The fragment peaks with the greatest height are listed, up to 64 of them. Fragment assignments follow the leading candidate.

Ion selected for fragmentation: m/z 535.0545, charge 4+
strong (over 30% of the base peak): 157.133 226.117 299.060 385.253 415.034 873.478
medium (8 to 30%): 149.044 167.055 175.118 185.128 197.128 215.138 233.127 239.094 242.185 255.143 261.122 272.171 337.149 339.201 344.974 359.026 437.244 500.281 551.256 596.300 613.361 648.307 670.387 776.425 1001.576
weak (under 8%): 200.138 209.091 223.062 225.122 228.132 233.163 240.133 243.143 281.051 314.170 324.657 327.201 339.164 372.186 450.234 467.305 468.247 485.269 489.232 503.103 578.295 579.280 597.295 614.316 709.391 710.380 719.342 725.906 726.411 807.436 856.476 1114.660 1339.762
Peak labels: 175.12 (y1 +R), 272.17 (y2 +P), 385.25 (y3 +I), 500.28 (y4 +D), 613.36 (y5 +I), 776.43 (y6 +Y), 873.48 (y7 +P), 437.24 (y7++), 1001.58 (y8 +K), 1114.66 (y9 +L), 1339.76 (y11 +PQ), 670.39 (y11++), 185.13 (b2 +AI), 314.17 (b3 +E), 255.14 (y2-NH3), 725.91 (y12-H2O++), 157.13 (a2), 200.14 (internal-LN-CO), 226.12 (internal-PQ), 228.13 (internal-LN), 233.13 (internal-PY-CO), 242.19 (internal-LK), 243.14 (internal-NK), 261.12 (internal-PY), 339.20 (internal-PQL), 372.19 (internal-NKE), 468.25 (internal-EPQL), 485.27 (internal-ELNK), 489.23 (internal-PYID), 726.41 (y12-H2O++ M+1)
Best candidate: AIELNKEPQLKPYIDIPR [99%]
Modifications: none
Precursor error: -2.5 ppm
Bond coverage: 12 of 17
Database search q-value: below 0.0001
Order taken from the database: A1-I2, L4-E7, P8-Q9

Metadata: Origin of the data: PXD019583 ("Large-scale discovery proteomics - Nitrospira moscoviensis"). Sampled organism(s): Nitrospira moscoviensis. Conditions of this sample: run type: fraction series; strain: M-1; genome: NZ_CP011801.1; material: cells; medium: NOB mineral salts medium with nitrite; setting: membrane bioreactor, steady state; extract: soluble protein fraction, high pH reversed-phase fractionated; fraction: high pH fraction 6. Peptides were generated by digestion with trypsin. Instrument used: Q Exactive.